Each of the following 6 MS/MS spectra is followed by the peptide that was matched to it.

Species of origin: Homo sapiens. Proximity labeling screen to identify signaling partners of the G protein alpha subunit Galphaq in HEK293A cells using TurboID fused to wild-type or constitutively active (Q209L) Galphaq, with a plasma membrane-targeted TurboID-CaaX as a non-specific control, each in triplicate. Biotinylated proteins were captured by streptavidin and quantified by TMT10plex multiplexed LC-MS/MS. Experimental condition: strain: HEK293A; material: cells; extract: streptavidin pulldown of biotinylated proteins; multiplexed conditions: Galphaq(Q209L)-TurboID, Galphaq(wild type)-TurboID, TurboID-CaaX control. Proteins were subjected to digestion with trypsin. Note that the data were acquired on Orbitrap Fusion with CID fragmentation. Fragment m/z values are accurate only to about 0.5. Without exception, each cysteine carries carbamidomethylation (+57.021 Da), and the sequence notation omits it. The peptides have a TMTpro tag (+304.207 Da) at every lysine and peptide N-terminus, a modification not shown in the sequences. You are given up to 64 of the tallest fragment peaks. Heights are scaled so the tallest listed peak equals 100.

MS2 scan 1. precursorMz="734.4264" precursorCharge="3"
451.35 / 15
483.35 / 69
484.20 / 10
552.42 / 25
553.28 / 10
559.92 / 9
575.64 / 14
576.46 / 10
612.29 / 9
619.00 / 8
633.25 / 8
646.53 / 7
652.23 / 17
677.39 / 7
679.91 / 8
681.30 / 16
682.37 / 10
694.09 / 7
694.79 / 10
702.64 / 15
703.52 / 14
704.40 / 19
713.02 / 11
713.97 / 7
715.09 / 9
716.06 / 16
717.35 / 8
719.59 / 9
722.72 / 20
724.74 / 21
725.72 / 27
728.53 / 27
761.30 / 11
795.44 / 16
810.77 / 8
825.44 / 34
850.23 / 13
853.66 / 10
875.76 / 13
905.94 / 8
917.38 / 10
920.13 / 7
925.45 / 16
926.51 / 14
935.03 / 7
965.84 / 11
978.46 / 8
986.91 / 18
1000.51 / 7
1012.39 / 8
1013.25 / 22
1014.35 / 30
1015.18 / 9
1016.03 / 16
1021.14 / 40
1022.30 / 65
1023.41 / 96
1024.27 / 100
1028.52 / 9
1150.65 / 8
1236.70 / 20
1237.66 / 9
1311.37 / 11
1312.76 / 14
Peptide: LKDGQQQNETK
Estimated confidence: confident, 99%
Modifications: only the fixed ones
Error: -2.7 ppm
Share of listed intensity explained: 24%
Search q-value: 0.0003
Stretches of unproven order: L1-D3, G4-Q5
What each peak is:
451.35 → y1
552.42 → y2
681.30 → y3
795.44 → y4
1236.70 → y8
619.00 → y8^2
483.35 → b3^2
1150.65 → b5
704.40 → b7^2
825.44 → b9^2
728.53 → parent-H2O^3
553.28 → y2 iso1
1237.66 → y8 iso1

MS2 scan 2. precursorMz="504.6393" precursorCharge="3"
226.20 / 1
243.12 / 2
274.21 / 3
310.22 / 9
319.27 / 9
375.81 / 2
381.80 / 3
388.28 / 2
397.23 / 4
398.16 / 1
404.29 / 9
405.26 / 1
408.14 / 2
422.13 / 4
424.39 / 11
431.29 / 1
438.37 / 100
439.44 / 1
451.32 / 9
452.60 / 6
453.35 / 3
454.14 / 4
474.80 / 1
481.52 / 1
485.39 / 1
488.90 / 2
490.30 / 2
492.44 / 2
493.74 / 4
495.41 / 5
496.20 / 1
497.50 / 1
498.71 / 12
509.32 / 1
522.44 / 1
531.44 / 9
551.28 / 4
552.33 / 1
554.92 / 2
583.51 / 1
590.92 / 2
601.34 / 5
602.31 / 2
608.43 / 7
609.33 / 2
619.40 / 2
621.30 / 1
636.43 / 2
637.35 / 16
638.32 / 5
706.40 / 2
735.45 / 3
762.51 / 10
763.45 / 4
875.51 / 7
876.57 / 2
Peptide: VFGPGIEGK
Estimated confidence: confident, 99%
Modifications: only the fixed ones
Error: -2.9 ppm
Share of listed intensity explained: 68%
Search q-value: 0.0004
Stretches of unproven order: V1-F2, P4-G5, E7-G8
What each peak is:
451.32 → y1
637.35 → y3
319.27 → y3^2
551.28 → b2
608.43 → b3
762.51 → b5
381.80 → b5^2
875.51 → b6
438.37 → b6^2
531.44 → b8^2
493.74 → b7-H2O^2
404.29 → b1 or y5^2
498.71 → parent-H2O^3
552.33 → b2 iso1
609.33 → b3 iso1
638.32 → y3 iso1
763.45 → b5 iso1
876.57 → b6 iso1

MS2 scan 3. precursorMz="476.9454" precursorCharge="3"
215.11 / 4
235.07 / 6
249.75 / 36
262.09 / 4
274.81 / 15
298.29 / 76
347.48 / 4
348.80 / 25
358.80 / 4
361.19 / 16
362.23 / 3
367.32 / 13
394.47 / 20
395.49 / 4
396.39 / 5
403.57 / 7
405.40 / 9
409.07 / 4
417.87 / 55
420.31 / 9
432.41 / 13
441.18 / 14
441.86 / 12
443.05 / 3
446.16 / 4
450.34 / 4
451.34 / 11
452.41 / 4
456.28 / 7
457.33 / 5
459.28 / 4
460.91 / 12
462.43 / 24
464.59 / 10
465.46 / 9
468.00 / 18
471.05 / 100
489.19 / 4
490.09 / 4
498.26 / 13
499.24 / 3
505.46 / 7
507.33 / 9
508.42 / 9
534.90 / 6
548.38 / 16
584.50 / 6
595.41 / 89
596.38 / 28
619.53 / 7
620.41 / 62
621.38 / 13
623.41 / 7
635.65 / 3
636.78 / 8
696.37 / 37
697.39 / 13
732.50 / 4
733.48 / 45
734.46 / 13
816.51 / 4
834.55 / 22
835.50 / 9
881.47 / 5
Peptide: DSLITPHVSR
Estimated confidence: confident, 99%
Modifications: only the fixed ones
Error: +6.0 ppm
Share of listed intensity explained: 70%
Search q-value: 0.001
Stretches of unproven order: S9-R10
What each peak is:
262.09 → y2
361.19 → y3
498.26 → y4
249.75 → y4^2
595.41 → y5
298.29 → y5^2
696.37 → y6
348.80 → y6^2
405.40 → y7^2
505.46 → y9^2
420.31 → b1
507.33 → b2
620.41 → b3
733.48 → b4
834.55 → b5
417.87 → b5^2
534.90 → b7^2
584.50 → b8^2
816.51 → b5-H2O
471.05 → parent-H2O^3
362.23 → y3 iso1
499.24 → y4 iso1
596.38 → y5 iso1
621.38 → b3 iso1
697.39 → y6 iso1
734.46 → b4 iso1
835.50 → b5 iso1

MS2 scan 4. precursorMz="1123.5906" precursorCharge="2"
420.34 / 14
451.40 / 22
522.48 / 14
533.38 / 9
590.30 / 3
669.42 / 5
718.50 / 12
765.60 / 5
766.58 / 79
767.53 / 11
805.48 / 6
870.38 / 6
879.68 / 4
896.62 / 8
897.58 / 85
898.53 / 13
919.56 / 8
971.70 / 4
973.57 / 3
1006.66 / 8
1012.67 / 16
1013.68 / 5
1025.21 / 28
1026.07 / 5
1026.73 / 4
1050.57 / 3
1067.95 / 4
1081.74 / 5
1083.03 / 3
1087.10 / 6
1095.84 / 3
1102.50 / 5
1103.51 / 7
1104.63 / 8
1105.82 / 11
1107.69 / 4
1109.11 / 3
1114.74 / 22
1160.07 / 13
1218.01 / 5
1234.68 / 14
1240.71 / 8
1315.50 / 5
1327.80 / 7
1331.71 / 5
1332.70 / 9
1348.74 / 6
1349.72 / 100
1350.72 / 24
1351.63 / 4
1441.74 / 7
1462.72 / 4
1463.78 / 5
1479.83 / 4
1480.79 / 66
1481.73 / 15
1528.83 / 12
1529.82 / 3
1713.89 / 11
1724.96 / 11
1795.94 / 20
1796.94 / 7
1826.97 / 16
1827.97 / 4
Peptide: DLGQSNSDLDMPFAK
Estimated confidence: confident, 99%
Modifications: only the fixed ones
Error: +5.4 ppm
Share of listed intensity explained: 83%
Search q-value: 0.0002
Stretches of unproven order: D8-L9
What each peak is:
451.40 → y1
522.48 → y2
669.42 → y3
766.58 → y4
897.58 → y5
1012.67 → y6
1240.71 → y8
1327.80 → y9
1441.74 → y10
1528.83 → y11
1713.89 → y13
1826.97 → y14
420.34 → b1
533.38 → b2
590.30 → b3
718.50 → b4
805.48 → b5
919.56 → b6
1006.66 → b7
1234.68 → b9
1349.72 → b10
1480.79 → b11
1724.96 → b13
1795.94 → b14
879.68 → y5-H2O
1107.69 → y7-H2O
1103.51 → b8-H2O
1104.63 → b8-NH3
1331.71 → b10-H2O
1332.70 → b10-NH3
1462.72 → b11-H2O
1463.78 → b11-NH3
1114.74 → parent-H2O^2
767.53 → y4 iso1
898.53 → y5 iso1
1013.68 → y6 iso1
1350.72 → b10 iso1
1481.73 → b11 iso1
1529.82 → y11 iso1
1796.94 → b14 iso1
1827.97 → y14 iso1

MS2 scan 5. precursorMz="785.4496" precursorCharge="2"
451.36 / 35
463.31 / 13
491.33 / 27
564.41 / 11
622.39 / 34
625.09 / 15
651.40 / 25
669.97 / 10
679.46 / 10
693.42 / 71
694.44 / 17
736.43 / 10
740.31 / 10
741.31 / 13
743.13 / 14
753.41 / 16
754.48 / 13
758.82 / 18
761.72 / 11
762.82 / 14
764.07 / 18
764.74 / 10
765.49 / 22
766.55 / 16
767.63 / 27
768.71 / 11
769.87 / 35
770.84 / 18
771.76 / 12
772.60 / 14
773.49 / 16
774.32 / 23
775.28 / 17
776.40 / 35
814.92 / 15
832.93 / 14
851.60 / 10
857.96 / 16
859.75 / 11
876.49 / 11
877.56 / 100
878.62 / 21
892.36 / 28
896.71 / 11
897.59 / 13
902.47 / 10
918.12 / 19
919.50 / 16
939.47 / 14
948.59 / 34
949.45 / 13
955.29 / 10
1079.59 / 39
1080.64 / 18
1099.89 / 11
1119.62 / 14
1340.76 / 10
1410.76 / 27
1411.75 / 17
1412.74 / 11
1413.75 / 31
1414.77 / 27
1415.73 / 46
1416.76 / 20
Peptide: WMAPESLK
Estimated confidence: confident, 99%
Modifications: only the fixed ones
Error: -2.2 ppm
Share of listed intensity explained: 40%
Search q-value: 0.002
Stretches of unproven order: P4-E5
What each peak is:
451.36 → y1
564.41 → y2
651.40 → y3
877.56 → y5
948.59 → y6
1079.59 → y7
491.33 → b1
622.39 → b2
693.42 → b3
919.50 → b5
1119.62 → b7
463.31 → a1
776.40 → parent-H2O^2
694.44 → b3 iso1
878.62 → y5 iso1
949.45 → y6 iso1
1080.64 → y7 iso1

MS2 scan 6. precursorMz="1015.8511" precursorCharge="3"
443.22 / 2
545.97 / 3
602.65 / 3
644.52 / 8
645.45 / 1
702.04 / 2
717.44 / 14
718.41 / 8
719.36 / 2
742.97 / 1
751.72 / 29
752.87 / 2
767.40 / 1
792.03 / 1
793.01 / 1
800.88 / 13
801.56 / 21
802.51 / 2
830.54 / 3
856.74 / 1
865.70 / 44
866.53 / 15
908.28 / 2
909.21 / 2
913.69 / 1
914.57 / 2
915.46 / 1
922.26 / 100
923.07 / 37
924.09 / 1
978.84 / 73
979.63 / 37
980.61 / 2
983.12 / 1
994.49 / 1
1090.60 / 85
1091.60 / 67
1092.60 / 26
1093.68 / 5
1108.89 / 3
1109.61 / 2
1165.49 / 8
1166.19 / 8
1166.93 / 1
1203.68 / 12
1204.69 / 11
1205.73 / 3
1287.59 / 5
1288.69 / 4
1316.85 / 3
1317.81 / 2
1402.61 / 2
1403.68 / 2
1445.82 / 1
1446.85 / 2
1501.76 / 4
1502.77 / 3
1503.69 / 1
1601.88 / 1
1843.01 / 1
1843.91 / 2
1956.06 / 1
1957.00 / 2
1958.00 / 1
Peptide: NFSNFCNVDVVEILPYLPCLTAR
Estimated confidence: confident, 99%
Modifications: only the fixed ones
Error: -3.6 ppm
Share of listed intensity explained: 71%
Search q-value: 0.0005
Stretches of unproven order: N1-N4, F5-V8, P15-Y16, P18-R23
What each peak is:
717.44 → y6
830.54 → y7
1090.60 → y9
545.97 → y9^2
1203.68 → y10
602.65 → y10^2
1316.85 → y11
1445.82 → y12
767.40 → b4
1287.59 → b8
644.52 → b8^2
702.04 → b9^2
1501.76 → b10
751.72 → b10^2
800.88 → b11^2
865.70 → b12^2
922.26 → b13^2
1956.06 → b14
978.84 → b14^2
1108.89 → b16^2
718.41 → y6 iso1
1091.60 → y9 iso1
1204.69 → y10 iso1
1288.69 → b8 iso1
1317.81 → y11 iso1
1502.77 → b10 iso1